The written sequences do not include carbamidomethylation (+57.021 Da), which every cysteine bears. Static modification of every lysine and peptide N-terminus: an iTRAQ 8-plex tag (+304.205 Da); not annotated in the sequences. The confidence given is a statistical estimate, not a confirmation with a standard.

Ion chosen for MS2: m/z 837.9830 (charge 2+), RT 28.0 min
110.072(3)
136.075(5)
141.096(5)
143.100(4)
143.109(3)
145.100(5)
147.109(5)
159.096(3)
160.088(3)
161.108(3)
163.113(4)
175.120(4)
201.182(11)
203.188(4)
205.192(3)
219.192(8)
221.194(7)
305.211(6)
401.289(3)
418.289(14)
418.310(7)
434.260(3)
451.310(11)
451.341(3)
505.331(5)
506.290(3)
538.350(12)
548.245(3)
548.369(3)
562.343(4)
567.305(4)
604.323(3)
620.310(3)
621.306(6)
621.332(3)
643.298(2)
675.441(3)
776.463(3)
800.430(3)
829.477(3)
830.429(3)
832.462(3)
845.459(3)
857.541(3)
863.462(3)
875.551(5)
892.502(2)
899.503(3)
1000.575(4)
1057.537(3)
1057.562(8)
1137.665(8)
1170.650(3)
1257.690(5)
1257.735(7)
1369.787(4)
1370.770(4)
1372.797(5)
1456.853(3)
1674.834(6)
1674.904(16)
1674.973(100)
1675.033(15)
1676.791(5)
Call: ISGITVFDSK, 99%
Monoisotopic mass: 1673.9813 Da | Error: -17.8 ppm | Explained intensity: 46% | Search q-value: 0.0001 | Measured neutral mass: 1673.951 Da
Fragment ions: 1674.973 [precursor], 418.289 [b1], 538.350 [y2], 451.310 [y1], 1137.665 [b8], 305.211 [whole tag], 1257.690 [y9], 505.331 [b2], 875.551 [b6], 1000.575 [y6], 562.343 [b3], 899.503 [y5], 857.541 [b6-H2O], 829.477 [precursor-NH3²⁺], 675.441 [b4], 1170.650 [y8]

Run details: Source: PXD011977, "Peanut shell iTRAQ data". Source species: Arachis hypogaea. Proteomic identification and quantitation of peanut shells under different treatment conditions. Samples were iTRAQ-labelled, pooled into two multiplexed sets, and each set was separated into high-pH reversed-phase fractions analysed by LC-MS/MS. Sample details: run type: fraction series; material: shell; extract: high-pH reversed-phase peptide fraction; itraq channels: mixed treatment conditions. Enzyme: trypsin. The measurements were made on TripleTOF 5600.